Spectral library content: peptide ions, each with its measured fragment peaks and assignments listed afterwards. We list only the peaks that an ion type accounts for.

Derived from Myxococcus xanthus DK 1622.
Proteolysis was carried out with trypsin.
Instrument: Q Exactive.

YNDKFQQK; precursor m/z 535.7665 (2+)
Masse 84.045 Int. 55 = imm. Q-NH3
Masse 84.081 Int. 170 = imm. K-NH3
Masse 101.071 Int. 58 = imm. Q
Masse 120.081 Int. 46 = imm. F
Masse 129.102 Int. 231 = y1-H2O
Masse 130.086 Int. 74 = y1-NH3
Masse 136.076 Int. 999 = imm. Y
Masse 147.113 Int. 102 = y1
Masse 244.130 Int. 30 = internal DK
Masse 250.118 Int. 22 = a2
Masse 257.161 Int. 45 = y2-H2O
Masse 258.145 Int. 70 = y2-NH3
Masse 261.087 Int. 55 = b2-NH3
Masse 275.172 Int. 34 = y2
Masse 276.134 Int. 30 = internal FQ
Masse 278.114 Int. 75 = b2
Masse 339.702 Int. 16 = y5^2
Masse 385.219 Int. 27 = y3-H2O
Masse 386.202 Int. 41 = y3-NH3
Masse 393.141 Int. 31 = b3
Masse 397.215 Int. 44 = y6^2
Masse 403.231 Int. 29 = y3
Masse 445.727 Int. 14 = y7-NH3^2
Masse 454.235 Int. 76 = y7^2
Masse 527.253 Int. 35 = precursor-NH3^2
Masse 550.298 Int. 98 = y4
Masse 650.297 Int. 24 = b5-H2O
Masse 668.301 Int. 21 = b5
Masse 678.394 Int. 66 = y5
Masse 776.391 Int. 23 = y6-NH3
Masse 793.419 Int. 113 = y6
Masse 796.362 Int. 21 = b6
Masse 890.436 Int. 37 = y7-NH3
Masse 907.460 Int. 59 = y7
Confidence: 99%

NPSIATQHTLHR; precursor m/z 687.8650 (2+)
Masse 110.072 Int. 144 = imm. H
Masse 175.119 Int. 266 = y1
Masse 195.076 Int. 144 = b2-NH3
Masse 212.103 Int. 616 = b2
Masse 281.123 Int. 378 = b3-H2O
Masse 312.177 Int. 152 = y2
Masse 630.845 Int. 177 = y11^2
Masse 663.369 Int. 157 = y5
Masse 963.513 Int. 999 = y8
Confidence: 99%

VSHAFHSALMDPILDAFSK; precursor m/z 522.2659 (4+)
Masse 147.113 Int. 153 = y1
Masse 157.134 Int. 40 = internal AL-CO
Masse 159.077 Int. 78 = internal SA
Masse 159.113 Int. 37 = a2
Masse 183.149 Int. 180 = internal PI-CO
Masse 185.129 Int. 40 = internal AL
Masse 187.072 Int. 83 = internal DA
Masse 187.108 Int. 37 = b2
Masse 201.124 Int. 81 = internal LD-CO
Masse 211.144 Int. 44 = internal PI
Masse 216.135 Int. 44 = y2-H2O
Masse 229.118 Int. 203 = internal LD
Masse 234.145 Int. 482 = y2
Masse 300.156 Int. 268 = internal LDA
Masse 306.155 Int. 51 = b3-H2O
Masse 324.167 Int. 84 = b3
Masse 334.141 Int. 39 = internal DAF
Masse 340.169 Int. 47 = b6^2
Masse 360.159 Int. 85 = internal LMD
Masse 374.680 Int. 50 = b7-H2O^2
Masse 381.213 Int. 219 = y3
Masse 383.684 Int. 154 = b7^2
Masse 395.206 Int. 33 = b4
Masse 410.197 Int. 184 = b8-H2O^2
Masse 419.201 Int. 362 = b8^2
Masse 421.171 Int. 28 = internal DAFS
Masse 452.250 Int. 323 = y4
Masse 475.745 Int. 406 = b9^2
Masse 542.271 Int. 45 = b5
Masse 567.277 Int. 420 = y5
Masse 589.774 Int. 159 = b11-H2O^2
Masse 598.779 Int. 896 = b11^2
Masse 647.305 Int. 43 = b12^2
Masse 679.333 Int. 84 = b6
Masse 680.360 Int. 999 = y6
Masse 837.403 Int. 107 = b8
Masse 950.489 Int. 110 = b9
Masse 1196.557 Int. 232 = b11
Confidence: 99%

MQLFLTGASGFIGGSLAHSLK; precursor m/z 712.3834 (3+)
Masse 147.113 Int. 70 = y1
Masse 159.077 Int. 57 = internal TG
Masse 173.129 Int. 46 = internal SL-CO
Masse 187.144 Int. 62 = internal LT-CO
Masse 201.124 Int. 55 = internal SL
Masse 215.139 Int. 63 = internal LT
Masse 230.113 Int. 52 = internal TGA
Masse 232.112 Int. 46 = a2
Masse 233.165 Int. 203 = internal LF-CO
Masse 242.150 Int. 67 = internal QL
Masse 243.080 Int. 241 = b2-NH3
Masse 260.107 Int. 999 = b2
Masse 261.159 Int. 215 = internal LF
Masse 292.129 Int. 43 = internal SGF
Masse 347.230 Int. 128 = y3
Masse 373.190 Int. 351 = b3
Masse 389.218 Int. 60 = internal QLF
Masse 484.289 Int. 170 = y4
Masse 491.788 Int. 94 = y10^2
Masse 520.259 Int. 66 = b4
Masse 555.328 Int. 121 = y5
Masse 616.312 Int. 47 = b5-NH3
Masse 637.349 Int. 48 = y13^2
Masse 668.408 Int. 61 = y6
Masse 701.379 Int. 86 = y15^2
Masse 751.904 Int. 134 = y16^2
Masse 755.437 Int. 60 = y7
Masse 808.448 Int. 81 = y17^2
Masse 812.462 Int. 196 = y8
Masse 869.484 Int. 920 = y9
Masse 881.977 Int. 59 = y18^2
Masse 982.569 Int. 342 = y10
Masse 1129.641 Int. 104 = y11
Masse 1186.659 Int. 182 = y12
Masse 1273.694 Int. 199 = y13
Masse 1344.727 Int. 49 = y14
Masse 1401.759 Int. 117 = y15
Masse 1502.811 Int. 71 = y16
Confidence: 99%

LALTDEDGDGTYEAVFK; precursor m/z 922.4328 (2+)
Masse 129.102 Int. 221 = y1-H2O
Masse 130.087 Int. 104 = y1-NH3
Masse 136.076 Int. 109 = imm. Y
Masse 147.113 Int. 189 = y1
Masse 157.134 Int. 324 = a2
Masse 171.113 Int. 88 = internal AV
Masse 185.129 Int. 999 = b2
Masse 187.145 Int. 156 = internal LT-CO
Masse 197.128 Int. 73 = internal LT-H2O
Masse 215.139 Int. 239 = internal LT
Masse 217.082 Int. 179 = internal TD
Masse 245.078 Int. 104 = internal DE
Masse 268.166 Int. 67 = internal ALT-H2O
Masse 286.176 Int. 139 = internal ALT
Masse 294.181 Int. 482 = y2
Masse 298.213 Int. 226 = b3
Masse 312.154 Int. 106 = internal LTD-H2O
Masse 330.166 Int. 98 = internal LTD
Masse 346.124 Int. 101 = internal TDE
Masse 360.104 Int. 58 = internal DED
Masse 381.250 Int. 67 = b4-H2O
Masse 393.253 Int. 138 = y3
Masse 399.260 Int. 134 = b4
Masse 401.203 Int. 62 = internal ALTD
Masse 459.208 Int. 57 = internal LTDE
Masse 461.151 Int. 54 = internal TDED
Masse 464.286 Int. 278 = y4
Masse 496.276 Int. 67 = b5-H2O
Masse 593.331 Int. 133 = y5
Masse 756.398 Int. 133 = y6
Masse 857.433 Int. 76 = y7
Masse 914.465 Int. 339 = y8
Masse 1029.492 Int. 105 = y9
Masse 1086.508 Int. 362 = y10
Masse 1183.529 Int. 54 = y11-H2O
Masse 1201.533 Int. 434 = y11
Masse 1312.572 Int. 90 = y12-H2O
Masse 1330.586 Int. 221 = y12
Masse 1445.610 Int. 395 = y13
Masse 1528.655 Int. 57 = y14-H2O
Masse 1546.654 Int. 399 = y14
Masse 1659.735 Int. 74 = y15
Confidence: 99%

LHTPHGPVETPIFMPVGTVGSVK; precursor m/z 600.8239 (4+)
Masse 169.134 Int. 396 = internal PV-CO
Masse 171.112 Int. 128 = internal TP-CO
Masse 183.149 Int. 254 = internal PI-CO
Masse 197.127 Int. 203 = internal PV
Masse 199.106 Int. 158 = internal TP
Masse 201.122 Int. 54 = internal TV
Masse 211.142 Int. 174 = internal PI
Masse 233.165 Int. 72 = internal IF-CO
Masse 251.150 Int. 229 = b2
Masse 254.148 Int. 205 = internal GPV
Masse 261.158 Int. 59 = internal IF
Masse 352.195 Int. 68 = b3
Masse 355.196 Int. 62 = internal PVGT
Masse 383.190 Int. 124 = internal GPVE
Masse 390.232 Int. 122 = y4
Masse 422.251 Int. 440 = y9^2
Masse 484.750 Int. 52 = b9^2
Masse 489.304 Int. 61 = y5
Masse 526.271 Int. 277 = b10-H2O^2
Masse 535.272 Int. 263 = b10^2
Masse 574.788 Int. 200 = b11-H2O^2
Masse 583.792 Int. 188 = b11^2
Masse 584.290 Int. 194 = b11^2 13C
Masse 631.338 Int. 57 = b12-H2O^2
Masse 640.342 Int. 477 = b12^2
Masse 647.372 Int. 548 = y7
Masse 713.866 Int. 202 = b13^2
Masse 746.438 Int. 221 = y8
Masse 843.491 Int. 999 = y9
Masse 968.495 Int. 52 = b9
Masse 974.523 Int. 65 = y10
Masse 1051.513 Int. 144 = b10-H2O
Masse 1069.538 Int. 111 = b10
Confidence: 99%